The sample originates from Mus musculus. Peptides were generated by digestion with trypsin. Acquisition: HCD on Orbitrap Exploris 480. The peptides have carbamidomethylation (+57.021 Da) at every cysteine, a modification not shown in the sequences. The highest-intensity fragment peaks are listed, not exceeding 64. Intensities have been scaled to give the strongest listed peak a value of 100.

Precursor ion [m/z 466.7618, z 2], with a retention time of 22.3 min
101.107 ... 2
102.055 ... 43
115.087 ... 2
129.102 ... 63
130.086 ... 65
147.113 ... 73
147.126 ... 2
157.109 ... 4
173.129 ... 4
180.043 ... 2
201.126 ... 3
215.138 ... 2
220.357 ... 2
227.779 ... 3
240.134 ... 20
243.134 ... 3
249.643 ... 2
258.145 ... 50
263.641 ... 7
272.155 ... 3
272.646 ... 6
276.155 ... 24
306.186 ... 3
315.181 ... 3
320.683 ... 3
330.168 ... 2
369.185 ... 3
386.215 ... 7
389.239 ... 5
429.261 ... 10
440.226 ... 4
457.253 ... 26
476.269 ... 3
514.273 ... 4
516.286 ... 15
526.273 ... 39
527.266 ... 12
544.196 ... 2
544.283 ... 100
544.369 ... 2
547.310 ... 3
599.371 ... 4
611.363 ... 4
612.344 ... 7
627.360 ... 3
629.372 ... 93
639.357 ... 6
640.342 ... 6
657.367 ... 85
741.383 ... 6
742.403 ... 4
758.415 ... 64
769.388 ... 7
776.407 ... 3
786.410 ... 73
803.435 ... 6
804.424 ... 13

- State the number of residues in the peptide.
  Residues: 9.

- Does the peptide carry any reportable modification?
  None.

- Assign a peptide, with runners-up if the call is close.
  RSAAASLEK
How sure: 0.99

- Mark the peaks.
  101.107 imm K
102.055 imm E
129.102 y1-18
130.086 y1-17
147.113 y1
215.138 internal LE-28
243.134 internal LE
258.145 y2-18
263.641 b6-18(2+)
272.646 b6(2+)
276.155 y2
315.181 b3
330.168 internal SLE
369.185 b4-17
386.215 b4
389.239 y3
440.226 b5-17
457.253 b5
476.269 y4
516.286 a6
526.273 b6-18
544.283 b6
547.310 y5
629.372 a7
639.357 b7-18
640.342 b7-17
657.367 b7
758.415 a8
769.388 b8-17
786.410 b8

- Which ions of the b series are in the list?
  b3, b4, b5, b6, b7 and b8.

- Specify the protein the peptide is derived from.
  Titin (Ttn, A2ASS6), residues 34799 to 34807.

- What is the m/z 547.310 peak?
  m/z 547.310, ion y5, the last 5 residues (ASLEK), charge 1+.